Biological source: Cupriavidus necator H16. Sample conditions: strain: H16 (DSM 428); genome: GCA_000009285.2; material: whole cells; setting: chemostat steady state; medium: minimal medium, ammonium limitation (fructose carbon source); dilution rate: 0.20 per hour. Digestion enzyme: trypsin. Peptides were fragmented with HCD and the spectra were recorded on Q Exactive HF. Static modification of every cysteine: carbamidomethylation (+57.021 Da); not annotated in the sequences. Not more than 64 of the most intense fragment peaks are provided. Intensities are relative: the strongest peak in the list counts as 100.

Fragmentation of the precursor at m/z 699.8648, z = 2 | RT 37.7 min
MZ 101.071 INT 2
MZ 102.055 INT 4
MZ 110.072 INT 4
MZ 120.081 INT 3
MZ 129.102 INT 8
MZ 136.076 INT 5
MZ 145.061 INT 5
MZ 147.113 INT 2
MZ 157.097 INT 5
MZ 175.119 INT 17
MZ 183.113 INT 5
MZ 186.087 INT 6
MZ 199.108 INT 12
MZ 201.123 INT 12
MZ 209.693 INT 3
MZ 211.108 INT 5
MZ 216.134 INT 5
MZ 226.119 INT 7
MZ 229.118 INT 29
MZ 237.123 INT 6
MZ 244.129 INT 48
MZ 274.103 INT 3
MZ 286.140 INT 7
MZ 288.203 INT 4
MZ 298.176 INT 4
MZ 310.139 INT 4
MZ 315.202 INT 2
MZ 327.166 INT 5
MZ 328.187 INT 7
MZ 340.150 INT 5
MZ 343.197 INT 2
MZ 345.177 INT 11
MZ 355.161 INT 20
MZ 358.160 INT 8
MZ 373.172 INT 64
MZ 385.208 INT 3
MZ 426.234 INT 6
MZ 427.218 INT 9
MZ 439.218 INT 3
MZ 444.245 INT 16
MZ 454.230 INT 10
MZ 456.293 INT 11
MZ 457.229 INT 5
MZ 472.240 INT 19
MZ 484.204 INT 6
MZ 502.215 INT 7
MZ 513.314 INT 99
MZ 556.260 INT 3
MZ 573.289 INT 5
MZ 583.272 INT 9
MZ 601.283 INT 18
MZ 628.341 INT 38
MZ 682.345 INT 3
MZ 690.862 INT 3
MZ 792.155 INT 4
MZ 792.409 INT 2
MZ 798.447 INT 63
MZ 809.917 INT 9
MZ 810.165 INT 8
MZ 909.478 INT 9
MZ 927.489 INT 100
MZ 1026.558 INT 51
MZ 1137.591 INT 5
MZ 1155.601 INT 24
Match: SGVEVEVADGPALR
Confidence: firm
Precursor mass error: -0.0 ppm | Share of listed intensity explained: 86% | Cleavages seen: 10 of 13 | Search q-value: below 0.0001 | From protein: Probable periplasmic serine endoprotease DegP-like (H16_A2560, Q0K8M8) | Position in protein: 422-435 | Residues the ladder does not order: S1-G2, V7-A8, P11-A12
Peak assignments:
m/z 102.06: immonium E
m/z 129.10: GV-CO internal
m/z 145.06: b2
m/z 157.10: GV internal
m/z 175.12: y1
m/z 201.12: VE-CO internal
m/z 211.11: VE-H2O internal
m/z 216.13: a3
m/z 226.12: b3-H2O
m/z 229.12: VE internal
m/z 244.13: b3
m/z 286.14: GVE internal
m/z 288.20: y2
m/z 328.19: VEV internal
m/z 340.15: EVE-H2O internal
m/z 345.18: a4
m/z 355.16: b4-H2O
m/z 358.16: EVE internal
m/z 373.17: b4
m/z 385.21: GVEV internal
m/z 444.25: a5
m/z 454.23: b5-H2O
m/z 456.29: y4
m/z 457.23: VEVE internal
m/z 472.24: b5
m/z 513.31: y5
m/z 573.29: a6
m/z 583.27: b6-H2O
m/z 601.28: b6
m/z 628.34: y6
m/z 682.35: b7-H2O
m/z 690.86: precursor-H2O(2+)
m/z 798.45: y8
m/z 909.48: y9-H2O
m/z 927.49: y9
m/z 1026.56: y10
m/z 1137.59: y11-H2O
m/z 1155.60: y11